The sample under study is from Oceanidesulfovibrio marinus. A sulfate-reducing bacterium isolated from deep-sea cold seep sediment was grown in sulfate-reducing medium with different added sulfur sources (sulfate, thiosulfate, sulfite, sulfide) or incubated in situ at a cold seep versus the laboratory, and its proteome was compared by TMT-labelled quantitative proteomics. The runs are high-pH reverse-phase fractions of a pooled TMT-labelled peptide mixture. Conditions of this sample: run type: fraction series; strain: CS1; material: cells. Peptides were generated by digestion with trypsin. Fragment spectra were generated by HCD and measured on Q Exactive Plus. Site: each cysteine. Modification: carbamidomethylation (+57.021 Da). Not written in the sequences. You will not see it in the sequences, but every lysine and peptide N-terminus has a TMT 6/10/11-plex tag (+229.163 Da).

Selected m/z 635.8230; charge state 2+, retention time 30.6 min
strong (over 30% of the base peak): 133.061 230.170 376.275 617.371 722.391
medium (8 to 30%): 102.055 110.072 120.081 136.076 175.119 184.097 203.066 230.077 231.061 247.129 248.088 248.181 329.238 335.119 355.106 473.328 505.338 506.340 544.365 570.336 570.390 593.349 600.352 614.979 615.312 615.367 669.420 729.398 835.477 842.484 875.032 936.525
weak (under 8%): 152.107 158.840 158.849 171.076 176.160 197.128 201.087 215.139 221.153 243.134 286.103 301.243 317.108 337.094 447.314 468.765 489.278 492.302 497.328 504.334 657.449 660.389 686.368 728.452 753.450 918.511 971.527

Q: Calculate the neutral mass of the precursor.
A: By the relation M = (m/z − 1.00728) × 2, M is 1269.631 Da.

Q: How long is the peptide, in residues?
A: The peptide has 9 residues.

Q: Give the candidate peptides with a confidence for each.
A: VYTELTSDN (prob. 99%)

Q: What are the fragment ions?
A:
immonium E 102.055
y1 133.061
immonium Y 136.076
y2-H2O 230.077
cleaved tag 230.170
y2-NH3 231.061
y2 248.088
a1 301.243
y3-H2O 317.108
b1 329.238
y3 335.119
b2 492.302
b3 593.349
b4 722.391
b5 835.477
b6-H2O 918.511
b6 936.525

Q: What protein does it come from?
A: fructose-bisphosphate aldolase (E8L03_18205, A0ABX6NJE4), residues 260 to 268; the same sequence is also encoded elsewhere (other genes: 1).

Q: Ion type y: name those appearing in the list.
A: y1, y2 and y3.

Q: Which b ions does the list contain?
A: b1, b2, b3, b4, b5 and b6.